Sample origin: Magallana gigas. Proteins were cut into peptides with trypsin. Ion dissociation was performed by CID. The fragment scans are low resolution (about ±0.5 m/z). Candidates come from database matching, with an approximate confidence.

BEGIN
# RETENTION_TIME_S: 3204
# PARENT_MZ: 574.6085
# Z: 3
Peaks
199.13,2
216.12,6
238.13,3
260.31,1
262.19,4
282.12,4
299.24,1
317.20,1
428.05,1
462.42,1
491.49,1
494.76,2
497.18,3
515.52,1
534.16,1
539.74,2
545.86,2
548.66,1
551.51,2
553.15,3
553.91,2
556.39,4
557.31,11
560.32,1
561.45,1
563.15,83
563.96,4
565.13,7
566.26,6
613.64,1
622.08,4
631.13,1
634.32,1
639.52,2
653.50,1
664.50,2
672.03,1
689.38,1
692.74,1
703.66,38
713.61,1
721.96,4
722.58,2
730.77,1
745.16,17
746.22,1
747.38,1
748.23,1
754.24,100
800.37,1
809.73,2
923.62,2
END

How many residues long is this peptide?
It contains 14 residues.

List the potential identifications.
SQTYNFFSIDKESR (prob. 0.99)

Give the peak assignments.
754.24: y(12)++; 703.66: y(11)++; 745.16: y(12)-H2O++; 565.13: y(9)++; 216.12: b(2)+; 622.08: y(10)++; 262.19: y(2)+; 721.96: b(12)-H2O++; 199.13: b(2)-NH3+

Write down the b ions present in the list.
b2.

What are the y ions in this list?
y2, y9, y10, y11 and y12.